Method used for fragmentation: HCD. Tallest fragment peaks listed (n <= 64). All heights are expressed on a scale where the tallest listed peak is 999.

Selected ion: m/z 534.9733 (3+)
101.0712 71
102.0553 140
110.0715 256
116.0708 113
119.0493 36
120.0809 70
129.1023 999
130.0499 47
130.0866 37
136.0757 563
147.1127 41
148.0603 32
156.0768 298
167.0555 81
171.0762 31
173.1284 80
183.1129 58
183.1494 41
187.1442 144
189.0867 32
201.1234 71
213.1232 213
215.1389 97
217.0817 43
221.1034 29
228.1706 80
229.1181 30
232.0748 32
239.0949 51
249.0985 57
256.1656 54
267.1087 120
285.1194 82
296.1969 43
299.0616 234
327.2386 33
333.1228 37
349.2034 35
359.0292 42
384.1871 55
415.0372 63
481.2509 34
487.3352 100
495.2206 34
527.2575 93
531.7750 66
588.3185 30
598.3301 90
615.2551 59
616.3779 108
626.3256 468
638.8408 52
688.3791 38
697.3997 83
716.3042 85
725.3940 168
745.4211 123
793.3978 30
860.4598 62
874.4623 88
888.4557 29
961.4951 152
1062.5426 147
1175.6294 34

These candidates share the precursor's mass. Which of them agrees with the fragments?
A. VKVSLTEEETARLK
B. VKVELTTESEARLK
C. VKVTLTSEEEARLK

Candidate C: VKVTLTSEEEARLK. Matched b and y ions per candidate: 6 for A, 7 for B and 15 for C.

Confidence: 0.99
Labelled peaks: 102.0553 (Imm-E), 129.1023 (y1-H2O), 130.0866 (y1-NH3), 147.1127 (y1), 228.1706 (b2), 327.2386 (b3), 481.2509 (y8^2), 487.3352 (y4), 531.7750 (y9^2), 588.3185 (y10^2), 616.3779 (y5), 638.8408 (y11^2), 688.3791 (y12^2), 745.4211 (y6), 874.4623 (y7), 961.4951 (y8), 1062.5426 (y9), 1175.6294 (y10)